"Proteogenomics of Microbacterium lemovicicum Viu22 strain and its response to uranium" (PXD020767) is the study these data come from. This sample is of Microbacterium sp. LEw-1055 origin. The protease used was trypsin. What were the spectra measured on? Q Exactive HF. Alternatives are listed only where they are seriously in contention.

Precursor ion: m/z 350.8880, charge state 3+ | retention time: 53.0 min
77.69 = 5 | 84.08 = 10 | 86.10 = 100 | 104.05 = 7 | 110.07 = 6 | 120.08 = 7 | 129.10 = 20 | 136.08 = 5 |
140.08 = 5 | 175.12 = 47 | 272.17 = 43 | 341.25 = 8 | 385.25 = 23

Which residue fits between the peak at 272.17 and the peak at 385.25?
The peaks are 113.08 apart, matching leucine or isoleucine (L/I) with residue mass 113.08.

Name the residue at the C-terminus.
Arginine, i.e. R.

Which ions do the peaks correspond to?
y1 175.12
y2 272.17
y3 385.25
b3 341.25
Imm-K-NH3 84.08
Imm-L/I 86.10
Imm-M 104.05

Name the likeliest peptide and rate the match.
* LKVPPMLPR (very strong)

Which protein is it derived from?
Polyphosphate kinase (ppk, A0A147F6V8, Microbacterium testaceum), residues 204 to 212; it is shared, with other genes numbering 2.

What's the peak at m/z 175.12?
That peak, m/z 175.12, is y1: the last residue (R), charge 1+.